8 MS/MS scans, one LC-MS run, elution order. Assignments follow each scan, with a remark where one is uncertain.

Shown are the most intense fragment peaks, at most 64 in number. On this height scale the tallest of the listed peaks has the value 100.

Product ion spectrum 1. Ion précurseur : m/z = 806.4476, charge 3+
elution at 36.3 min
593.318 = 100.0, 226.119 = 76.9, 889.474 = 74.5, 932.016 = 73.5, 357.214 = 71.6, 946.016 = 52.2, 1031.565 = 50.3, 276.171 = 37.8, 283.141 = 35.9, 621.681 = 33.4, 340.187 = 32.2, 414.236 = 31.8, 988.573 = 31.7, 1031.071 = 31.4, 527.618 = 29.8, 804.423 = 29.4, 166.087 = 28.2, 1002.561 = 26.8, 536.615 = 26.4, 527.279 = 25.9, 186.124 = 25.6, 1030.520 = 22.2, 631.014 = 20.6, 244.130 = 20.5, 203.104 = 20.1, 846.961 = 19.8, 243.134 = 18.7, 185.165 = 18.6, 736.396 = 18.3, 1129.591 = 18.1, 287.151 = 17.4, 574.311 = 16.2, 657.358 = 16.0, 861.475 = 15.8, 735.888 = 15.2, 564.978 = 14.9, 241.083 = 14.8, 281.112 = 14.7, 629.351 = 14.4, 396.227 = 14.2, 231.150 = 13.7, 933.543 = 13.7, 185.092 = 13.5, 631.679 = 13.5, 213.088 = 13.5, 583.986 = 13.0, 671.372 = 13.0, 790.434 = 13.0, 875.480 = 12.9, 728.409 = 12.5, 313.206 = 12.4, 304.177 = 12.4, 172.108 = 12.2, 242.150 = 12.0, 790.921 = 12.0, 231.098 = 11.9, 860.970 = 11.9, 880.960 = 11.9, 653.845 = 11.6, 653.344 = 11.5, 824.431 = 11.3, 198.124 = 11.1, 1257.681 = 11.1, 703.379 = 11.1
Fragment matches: b15^2+ (889.474), y3 (357.214), b16^2+ (946.016), b18^2+ 13C (1031.565), internal GPQ (283.141), y3-NH3 (340.187), y4 (414.236), b18^2+ (1031.071), b13^2+ (804.423), b17^2+ (1002.561), y2-NH3 (243.134), b12^2+ 13C (736.396), b2-NH3 (287.151), b14^2+ 13C (861.475), b12^2+ (735.888), y4-H2O (396.227), b11^2+ (671.372), b6 (728.409), b2 (304.177), y2-H2O (242.150), b14^2+ (860.970), b15-NH3^2+ (880.960), y13^2+ (703.379)
Likeliest peptide: FRVPVERKAEEEHLGILGPQL (prob. 0.99)

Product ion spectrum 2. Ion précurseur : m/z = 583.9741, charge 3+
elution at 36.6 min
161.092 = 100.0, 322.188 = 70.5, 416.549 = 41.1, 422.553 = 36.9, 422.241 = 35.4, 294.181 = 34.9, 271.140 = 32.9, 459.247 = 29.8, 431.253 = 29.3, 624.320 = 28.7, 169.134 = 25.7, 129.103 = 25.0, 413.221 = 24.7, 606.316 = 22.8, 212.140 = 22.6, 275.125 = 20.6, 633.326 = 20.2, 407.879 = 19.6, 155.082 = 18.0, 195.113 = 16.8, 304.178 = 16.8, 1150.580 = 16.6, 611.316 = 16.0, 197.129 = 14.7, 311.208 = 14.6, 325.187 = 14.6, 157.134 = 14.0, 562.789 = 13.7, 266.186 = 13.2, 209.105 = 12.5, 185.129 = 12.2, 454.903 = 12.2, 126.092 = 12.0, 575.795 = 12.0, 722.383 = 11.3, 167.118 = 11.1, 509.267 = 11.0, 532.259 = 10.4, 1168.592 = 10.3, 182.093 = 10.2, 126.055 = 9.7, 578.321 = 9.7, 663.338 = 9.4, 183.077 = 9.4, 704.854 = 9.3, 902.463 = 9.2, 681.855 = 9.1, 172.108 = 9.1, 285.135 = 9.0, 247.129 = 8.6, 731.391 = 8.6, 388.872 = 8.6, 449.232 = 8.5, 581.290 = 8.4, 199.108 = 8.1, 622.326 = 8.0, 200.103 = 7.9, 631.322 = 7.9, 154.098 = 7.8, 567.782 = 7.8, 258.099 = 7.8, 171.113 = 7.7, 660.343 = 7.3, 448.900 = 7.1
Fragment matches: y2 (161.092), b3 (322.188), internal PPVQ (422.241), internal PPV (294.181), y3-H2O (271.140), b4 (459.247), a4 (431.253), b11-H2O^2+ (624.320), b5 (606.316), b11^2+ (633.326), b3-H2O (304.178), b10-H2O (1150.580), internal PVQ (325.187), a2 (157.134), b2 (185.129), b10-H2O^2+ (575.795), b13-H2O^2+ (722.383), b2-H2O (167.118), b10 (1168.592), a5 (578.321), b6 (663.338), b8-H2O (902.463), b12^2+ (681.855), b13^2+ (731.391)
Likeliest peptide: LAHHFGKEFTPPVQAA (prob. 0.99)

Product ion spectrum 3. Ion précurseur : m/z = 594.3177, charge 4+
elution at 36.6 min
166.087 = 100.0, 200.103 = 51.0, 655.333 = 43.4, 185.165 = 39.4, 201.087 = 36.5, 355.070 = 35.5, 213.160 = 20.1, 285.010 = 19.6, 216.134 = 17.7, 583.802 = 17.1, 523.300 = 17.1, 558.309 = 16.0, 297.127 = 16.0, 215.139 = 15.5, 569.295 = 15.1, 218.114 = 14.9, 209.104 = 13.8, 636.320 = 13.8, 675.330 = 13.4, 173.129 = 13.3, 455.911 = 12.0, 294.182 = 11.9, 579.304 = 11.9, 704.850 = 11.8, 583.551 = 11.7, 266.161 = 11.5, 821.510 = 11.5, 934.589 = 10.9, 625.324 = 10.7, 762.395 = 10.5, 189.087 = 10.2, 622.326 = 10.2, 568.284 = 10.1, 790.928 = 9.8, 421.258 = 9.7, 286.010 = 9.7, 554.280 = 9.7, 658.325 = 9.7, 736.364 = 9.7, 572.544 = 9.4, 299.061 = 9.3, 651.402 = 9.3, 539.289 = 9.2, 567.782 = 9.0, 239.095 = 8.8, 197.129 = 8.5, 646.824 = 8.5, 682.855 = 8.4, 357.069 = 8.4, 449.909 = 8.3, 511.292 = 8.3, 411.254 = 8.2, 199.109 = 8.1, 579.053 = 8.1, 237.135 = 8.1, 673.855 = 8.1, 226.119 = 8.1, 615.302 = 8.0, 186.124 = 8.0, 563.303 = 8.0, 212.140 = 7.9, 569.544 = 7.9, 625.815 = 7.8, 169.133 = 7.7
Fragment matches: y1 (166.087), internal AAG (200.103), b2 (216.134), b5 (523.300), y2 (297.127), b8 (821.510), b9 (934.589), b6 (651.402), b8^2+ (411.254), b2-NH3 (199.109)
Likeliest peptide: SKAVHKAVLTIDEKGTEAAGAMF (prob. 0.90)

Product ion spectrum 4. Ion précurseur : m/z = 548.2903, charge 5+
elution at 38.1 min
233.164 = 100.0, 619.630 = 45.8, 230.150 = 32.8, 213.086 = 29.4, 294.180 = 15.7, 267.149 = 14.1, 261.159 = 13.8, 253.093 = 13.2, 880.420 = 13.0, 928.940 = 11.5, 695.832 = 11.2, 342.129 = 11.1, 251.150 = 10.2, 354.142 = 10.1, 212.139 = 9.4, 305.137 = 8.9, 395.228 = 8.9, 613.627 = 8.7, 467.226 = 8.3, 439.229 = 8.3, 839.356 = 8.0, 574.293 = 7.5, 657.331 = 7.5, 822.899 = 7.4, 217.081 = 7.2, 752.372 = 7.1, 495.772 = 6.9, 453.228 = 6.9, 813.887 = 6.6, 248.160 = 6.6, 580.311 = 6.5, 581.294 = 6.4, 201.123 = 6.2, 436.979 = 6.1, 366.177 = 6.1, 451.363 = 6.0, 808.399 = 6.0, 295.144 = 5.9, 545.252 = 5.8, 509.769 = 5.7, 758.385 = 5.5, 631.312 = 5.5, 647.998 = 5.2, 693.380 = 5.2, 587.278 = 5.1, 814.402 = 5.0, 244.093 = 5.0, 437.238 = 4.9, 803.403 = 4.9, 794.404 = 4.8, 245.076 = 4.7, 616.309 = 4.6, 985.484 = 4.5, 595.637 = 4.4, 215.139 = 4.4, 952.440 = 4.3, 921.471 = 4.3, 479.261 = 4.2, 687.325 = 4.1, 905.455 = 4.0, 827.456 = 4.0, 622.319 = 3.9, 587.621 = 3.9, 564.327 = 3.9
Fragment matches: a2 (233.164), y2 (294.180), b2 (261.159), internal PDE (342.129), internal THD (354.142), y3 (395.228), internal LTHD (467.226), b10-H2O^2+ (574.293), internal HDI (366.177), internal HDII (479.261), b16^3+ (622.319)
Likeliest peptide: FLPDEGKLQHLENELTHDIITKF (prob. 0.60)

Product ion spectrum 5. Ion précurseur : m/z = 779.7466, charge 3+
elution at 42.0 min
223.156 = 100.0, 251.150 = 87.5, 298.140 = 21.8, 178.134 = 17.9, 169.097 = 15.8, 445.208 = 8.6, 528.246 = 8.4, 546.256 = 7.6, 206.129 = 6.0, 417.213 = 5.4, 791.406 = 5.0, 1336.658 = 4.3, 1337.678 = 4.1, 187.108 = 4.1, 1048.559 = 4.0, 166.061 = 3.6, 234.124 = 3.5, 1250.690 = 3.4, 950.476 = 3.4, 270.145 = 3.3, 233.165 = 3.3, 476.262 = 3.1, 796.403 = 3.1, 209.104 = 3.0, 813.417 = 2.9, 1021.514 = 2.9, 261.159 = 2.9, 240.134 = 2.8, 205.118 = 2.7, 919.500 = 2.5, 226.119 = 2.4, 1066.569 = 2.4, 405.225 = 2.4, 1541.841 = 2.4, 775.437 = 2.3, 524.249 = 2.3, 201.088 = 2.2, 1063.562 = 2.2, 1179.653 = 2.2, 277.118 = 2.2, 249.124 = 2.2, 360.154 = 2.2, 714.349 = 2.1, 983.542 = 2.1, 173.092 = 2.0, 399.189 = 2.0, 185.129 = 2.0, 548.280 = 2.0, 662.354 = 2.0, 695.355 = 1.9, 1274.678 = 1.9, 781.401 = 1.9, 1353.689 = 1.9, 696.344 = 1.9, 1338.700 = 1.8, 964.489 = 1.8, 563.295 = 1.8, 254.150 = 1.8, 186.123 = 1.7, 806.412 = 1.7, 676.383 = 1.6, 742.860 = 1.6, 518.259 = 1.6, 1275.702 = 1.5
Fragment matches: a2 (223.156), b2 (251.150), internal PAE (298.140), internal PA (169.097), internal PAEF (445.208), internal PAEFT (546.256), internal FTPA (417.213), y2-H2O (187.108), y10-H2O (1048.559), internal TPA (270.145), internal FL-CO (233.165), y5 (476.262), b7 (796.403), internal HA (209.104), y16-NH3^2+ (813.417), internal FL (261.159), y2 (205.118), y10 (1066.569), internal PAVH (405.225), y15 (1541.841), internal AE (201.088), b10 (1063.562), internal EF (277.118), internal FT (249.124), internal AE-CO (173.092), internal LA (185.129), b5 (548.280), b6 (695.355), y12 (1274.678), b9 (964.489), internal PAVHAS (563.295)
Likeliest peptide: HLPAEFTPAVHASLDKFLASVS (prob. 0.90)

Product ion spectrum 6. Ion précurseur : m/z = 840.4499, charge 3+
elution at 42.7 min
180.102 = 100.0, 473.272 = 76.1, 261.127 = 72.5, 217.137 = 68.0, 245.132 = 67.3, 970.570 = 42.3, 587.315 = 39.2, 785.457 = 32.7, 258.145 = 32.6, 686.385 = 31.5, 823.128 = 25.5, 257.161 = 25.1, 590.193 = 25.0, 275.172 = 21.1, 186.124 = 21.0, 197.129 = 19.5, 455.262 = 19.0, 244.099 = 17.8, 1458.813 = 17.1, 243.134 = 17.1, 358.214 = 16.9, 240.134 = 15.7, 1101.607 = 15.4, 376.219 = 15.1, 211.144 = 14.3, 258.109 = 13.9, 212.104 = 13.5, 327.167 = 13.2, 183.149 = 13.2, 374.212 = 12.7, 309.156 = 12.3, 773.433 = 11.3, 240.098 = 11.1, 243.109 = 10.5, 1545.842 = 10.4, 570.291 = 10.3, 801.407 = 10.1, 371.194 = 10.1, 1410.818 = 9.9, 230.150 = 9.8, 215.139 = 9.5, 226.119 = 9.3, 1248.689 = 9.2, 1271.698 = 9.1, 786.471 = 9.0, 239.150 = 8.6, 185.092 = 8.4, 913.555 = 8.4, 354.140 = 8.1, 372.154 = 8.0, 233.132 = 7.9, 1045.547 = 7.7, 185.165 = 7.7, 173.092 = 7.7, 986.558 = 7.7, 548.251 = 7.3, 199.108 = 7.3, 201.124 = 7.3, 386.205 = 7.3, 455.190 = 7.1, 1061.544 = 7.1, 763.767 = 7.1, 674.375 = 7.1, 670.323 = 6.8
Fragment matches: y3-NH3^2+ (180.102), y4 (473.272), b2 (261.127), y9 (970.570), y5 (587.315), y7 (785.457), y2-NH3 (258.145), y6 (686.385), y2-H2O (257.161), y2 (275.172), internal GK (186.124), b2-CH4SO (197.129), y4-H2O (455.262), y13 (1458.813), internal IE (243.134), y3-H2O (358.214), y10 (1101.607), y3 (376.219), internal PL (211.144), internal EQ (258.109), internal NP (212.104), internal PTQ (327.167), internal PL-CO (183.149), b3 (374.212), internal PTQ-H2O (309.156), y14^2+ (773.433), internal EQ-H2O (240.098), internal QN (243.109), y14 (1545.842), y5-NH3 (570.291), internal IEQ (371.194), internal TK (230.150), internal IE-CO (215.139), y11 (1248.689), internal SP (185.092), y8 (913.555), internal EQN-H2O (354.140), internal EQN (372.154), a2 (233.132), internal PT (199.108), b9 (1061.544), internal PLFMGK (674.375)
Likeliest peptide: LM[Oxidation]IEQNTKSPLFMGKVVNPTQK (prob. 0.99)

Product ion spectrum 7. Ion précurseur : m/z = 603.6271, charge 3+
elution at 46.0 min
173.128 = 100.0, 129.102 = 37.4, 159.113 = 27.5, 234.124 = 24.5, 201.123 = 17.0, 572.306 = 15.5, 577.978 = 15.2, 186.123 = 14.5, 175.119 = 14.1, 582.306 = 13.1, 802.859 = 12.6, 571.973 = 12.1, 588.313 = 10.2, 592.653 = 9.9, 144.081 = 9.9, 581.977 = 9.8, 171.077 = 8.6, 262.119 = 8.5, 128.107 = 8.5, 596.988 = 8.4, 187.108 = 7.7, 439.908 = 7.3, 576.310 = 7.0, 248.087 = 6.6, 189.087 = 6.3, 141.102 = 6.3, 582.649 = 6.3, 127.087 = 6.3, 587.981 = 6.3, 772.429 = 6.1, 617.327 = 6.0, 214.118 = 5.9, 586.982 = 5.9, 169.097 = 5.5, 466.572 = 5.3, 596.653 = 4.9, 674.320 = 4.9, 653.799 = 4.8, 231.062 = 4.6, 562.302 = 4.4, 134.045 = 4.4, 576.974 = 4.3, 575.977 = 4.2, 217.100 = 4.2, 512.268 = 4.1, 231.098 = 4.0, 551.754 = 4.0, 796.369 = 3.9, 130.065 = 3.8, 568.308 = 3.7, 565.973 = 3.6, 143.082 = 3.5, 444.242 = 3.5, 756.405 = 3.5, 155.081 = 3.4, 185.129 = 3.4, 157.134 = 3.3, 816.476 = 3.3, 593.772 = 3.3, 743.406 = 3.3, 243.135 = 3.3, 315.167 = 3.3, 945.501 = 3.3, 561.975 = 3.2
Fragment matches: a2 (173.128), b2 (201.123), y2 (248.087), y5 (617.327), y12^2+ (674.320), y2-NH3 (231.062), y1 (134.045), y14-NH3^2+ (796.369), b3 (315.167), y8 (945.501)
Likeliest peptide: TVNFGDTEEAKKQIND (prob. 0.90)

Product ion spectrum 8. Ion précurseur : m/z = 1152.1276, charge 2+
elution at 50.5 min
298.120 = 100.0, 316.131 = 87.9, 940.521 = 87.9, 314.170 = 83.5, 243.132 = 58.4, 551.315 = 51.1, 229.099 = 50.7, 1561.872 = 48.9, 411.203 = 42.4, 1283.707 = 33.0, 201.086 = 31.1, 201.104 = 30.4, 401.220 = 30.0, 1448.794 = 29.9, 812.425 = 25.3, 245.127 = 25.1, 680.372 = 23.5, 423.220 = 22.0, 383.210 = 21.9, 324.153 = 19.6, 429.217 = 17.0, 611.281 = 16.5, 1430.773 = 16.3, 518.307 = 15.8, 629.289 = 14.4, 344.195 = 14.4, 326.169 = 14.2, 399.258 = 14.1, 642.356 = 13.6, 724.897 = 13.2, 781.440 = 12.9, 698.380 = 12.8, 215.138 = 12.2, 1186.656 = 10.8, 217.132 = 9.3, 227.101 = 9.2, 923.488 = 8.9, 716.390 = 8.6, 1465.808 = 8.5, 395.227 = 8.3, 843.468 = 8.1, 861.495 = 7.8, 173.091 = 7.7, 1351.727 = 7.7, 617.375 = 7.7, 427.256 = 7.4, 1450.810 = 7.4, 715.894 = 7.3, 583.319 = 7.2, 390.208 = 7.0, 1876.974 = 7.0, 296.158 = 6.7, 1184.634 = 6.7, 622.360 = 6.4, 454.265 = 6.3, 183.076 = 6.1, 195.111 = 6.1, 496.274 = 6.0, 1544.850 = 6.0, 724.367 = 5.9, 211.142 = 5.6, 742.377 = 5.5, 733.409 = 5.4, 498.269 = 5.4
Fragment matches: internal PMS-H2O (298.120), internal PMS (316.131), b3 (314.170), b2 (243.132), internal PPEVK (551.315), y13 (1561.872), y12 (1448.794), internal PPEV (423.220), internal PPE (324.153), internal IPMS (429.217), y12-H2O (1430.773), internal KFNK (518.307), internal PFV (344.195), internal PEV (326.169), a4 (399.258), y12^2+ (724.897), y13^2+ (781.440), internal PPEVKF (698.380), a2 (215.138), y12-NH3^2+ (716.390), internal SIPP (395.227), y11 (1351.727), b4 (427.256), y12-H2O^2+ (715.894), y16 (1876.974), b3-H2O (296.158), internal PEVK (454.265), y13-NH3 (1544.850), b7-H2O (724.367), b7 (742.377)
Likeliest peptide: LEAIPMSIPPEVKFNKPFVF (prob. 0.90)

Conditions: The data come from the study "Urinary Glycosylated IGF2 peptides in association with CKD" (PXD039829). The sample originates from Homo sapiens. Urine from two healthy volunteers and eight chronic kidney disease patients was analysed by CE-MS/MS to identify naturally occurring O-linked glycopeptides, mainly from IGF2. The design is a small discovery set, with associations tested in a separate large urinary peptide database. Conditions of this sample: material: urine; method: CE-MS/MS, Orbitrap Velos, positive mode, HCD. Digestion protocol: none (no protease).